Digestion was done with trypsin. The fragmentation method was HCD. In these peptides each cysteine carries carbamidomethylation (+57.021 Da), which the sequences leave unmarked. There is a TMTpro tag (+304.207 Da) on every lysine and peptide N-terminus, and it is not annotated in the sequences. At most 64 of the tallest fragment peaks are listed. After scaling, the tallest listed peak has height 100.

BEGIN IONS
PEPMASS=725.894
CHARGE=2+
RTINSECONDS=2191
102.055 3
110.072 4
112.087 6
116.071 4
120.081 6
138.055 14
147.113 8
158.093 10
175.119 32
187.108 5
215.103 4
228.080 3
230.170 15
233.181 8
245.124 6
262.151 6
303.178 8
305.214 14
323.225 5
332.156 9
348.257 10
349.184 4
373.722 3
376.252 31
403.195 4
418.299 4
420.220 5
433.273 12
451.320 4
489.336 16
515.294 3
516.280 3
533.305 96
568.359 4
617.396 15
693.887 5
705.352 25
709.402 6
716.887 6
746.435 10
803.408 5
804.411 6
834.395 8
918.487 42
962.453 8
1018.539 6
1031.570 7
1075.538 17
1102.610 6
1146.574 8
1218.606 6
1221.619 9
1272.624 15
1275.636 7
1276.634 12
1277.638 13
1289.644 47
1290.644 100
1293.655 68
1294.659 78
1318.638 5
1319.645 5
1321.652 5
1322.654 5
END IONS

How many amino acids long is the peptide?
11 residues.

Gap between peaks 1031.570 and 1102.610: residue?
The distance between the peaks is 71.040, which fits the residue mass of alanine (A), 71.037.

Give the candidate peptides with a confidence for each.
1) ALQEGDLASSR, 99%

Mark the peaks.
175.12  y1
262.15  y2
349.18  y3
420.22  y4
533.31  y5
705.35  y7
834.40  y8
962.45  y9
1075.54  y10
376.25  b1
489.34  b2
617.40  b3
746.44  b4
918.49  b6
1031.57  b7
1102.61  b8
158.09  y1-17
245.12  y2-17
332.16  y3-17
403.20  y4-17
515.29  y5-18
516.28  y5-17
348.26  a1
716.89  parent-18^2
102.06  imm(E)
112.09  imm(R-17)
305.21  cleaved tag